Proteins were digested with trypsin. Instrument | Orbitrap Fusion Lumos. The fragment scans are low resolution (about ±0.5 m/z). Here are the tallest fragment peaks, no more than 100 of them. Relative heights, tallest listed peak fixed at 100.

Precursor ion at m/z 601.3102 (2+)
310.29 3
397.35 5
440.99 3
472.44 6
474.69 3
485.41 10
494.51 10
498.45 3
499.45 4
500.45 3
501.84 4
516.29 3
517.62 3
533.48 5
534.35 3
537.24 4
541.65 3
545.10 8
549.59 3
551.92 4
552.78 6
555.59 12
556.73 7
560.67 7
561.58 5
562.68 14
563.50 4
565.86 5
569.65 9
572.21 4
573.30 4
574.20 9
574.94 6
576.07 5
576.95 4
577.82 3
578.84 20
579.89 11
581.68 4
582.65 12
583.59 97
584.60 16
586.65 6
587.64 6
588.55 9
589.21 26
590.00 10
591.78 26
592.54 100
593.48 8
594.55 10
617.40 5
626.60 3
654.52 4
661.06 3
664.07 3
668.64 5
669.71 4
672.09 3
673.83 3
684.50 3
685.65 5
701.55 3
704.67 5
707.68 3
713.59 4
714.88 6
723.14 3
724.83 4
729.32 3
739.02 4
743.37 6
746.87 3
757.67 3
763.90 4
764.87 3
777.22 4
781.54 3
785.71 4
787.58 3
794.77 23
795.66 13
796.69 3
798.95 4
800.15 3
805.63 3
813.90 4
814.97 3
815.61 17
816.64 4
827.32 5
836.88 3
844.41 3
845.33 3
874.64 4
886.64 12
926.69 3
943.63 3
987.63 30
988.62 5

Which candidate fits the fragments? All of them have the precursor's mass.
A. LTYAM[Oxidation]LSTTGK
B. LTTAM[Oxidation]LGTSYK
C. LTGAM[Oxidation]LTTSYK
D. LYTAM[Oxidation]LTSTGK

Result: B, LTTAM[Oxidation]LGTSYK.

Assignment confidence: 0.99
Explained peaks:
* 310.29 = y2
* 397.35 = y3
* 494.51 = y9++
* 498.45 = y4
* 555.59 = y5
* 592.54 = p-H2O++
* 704.67 = b7
* 787.58 = b8-H2O
* 805.63 = b8
* 815.61 = y7
* 816.64 = y7 M+1
* 874.64 = b9-H2O
* 886.64 = y8
* 987.63 = y9
* 988.62 = y9 M+1